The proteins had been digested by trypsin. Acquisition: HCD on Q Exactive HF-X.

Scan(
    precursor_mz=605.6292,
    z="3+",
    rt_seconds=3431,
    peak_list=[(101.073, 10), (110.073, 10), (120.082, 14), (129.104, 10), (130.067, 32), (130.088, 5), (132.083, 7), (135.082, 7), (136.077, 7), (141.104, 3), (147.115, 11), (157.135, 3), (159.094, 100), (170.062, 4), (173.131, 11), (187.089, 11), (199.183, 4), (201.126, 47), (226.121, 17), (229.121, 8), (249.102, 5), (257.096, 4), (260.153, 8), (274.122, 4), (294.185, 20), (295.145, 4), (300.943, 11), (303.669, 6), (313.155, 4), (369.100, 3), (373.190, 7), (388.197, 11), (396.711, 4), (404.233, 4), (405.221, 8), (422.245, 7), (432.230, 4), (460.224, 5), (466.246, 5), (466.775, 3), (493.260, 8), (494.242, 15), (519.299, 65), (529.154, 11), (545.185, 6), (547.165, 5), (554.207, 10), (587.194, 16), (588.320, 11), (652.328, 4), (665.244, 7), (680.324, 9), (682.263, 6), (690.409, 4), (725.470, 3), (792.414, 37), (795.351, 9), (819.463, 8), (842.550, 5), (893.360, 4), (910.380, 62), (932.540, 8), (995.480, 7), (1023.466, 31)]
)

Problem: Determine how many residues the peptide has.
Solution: Residues: 14.

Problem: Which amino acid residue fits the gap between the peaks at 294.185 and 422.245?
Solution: The observed gap, 128.060, agrees with the residue mass of glutamine (Q), 128.059.

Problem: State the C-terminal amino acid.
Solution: Lysine [K].

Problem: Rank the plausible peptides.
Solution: DIQHWDDLWSPQFK, probability 99%

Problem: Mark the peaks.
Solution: 147.115 = y1 | 294.185 = y2 | 422.245 = y3 | 519.299 = y4 | 260.153 = y4^2+ | 303.669 = y5^2+ | 792.414 = y6 | 396.711 = y6^2+ | 229.121 = b2 | 494.242 = b4 | 680.324 = b5 | 795.351 = b6 | 910.380 = b7 | 1023.466 = b8 | 129.104 = y1-H2O | 130.088 = y1-NH3 | 404.233 = y3-H2O | 405.221 = y3-NH3 | 588.320 = y5-H2O | 388.197 = y6-NH3^2+ | 893.360 = b7-NH3 | 201.126 = a2 | 466.246 = a4 | 652.328 = a5 | 226.121 = internal PQ | 274.122 = internal WS | 295.145 = internal SPQ-H2O | 313.155 = internal SPQ | 373.190 = internal PQF | 460.224 = internal SPQF | 554.207 = internal HWDD | 101.073 = Q immonium | 110.073 = H immonium | 120.082 = F immonium | 159.094 = W immonium

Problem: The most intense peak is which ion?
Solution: m/z 159.094 is identified as W immonium, representing the immonium ion of tryptophan.

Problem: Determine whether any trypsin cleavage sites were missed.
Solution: Missed sites: 0.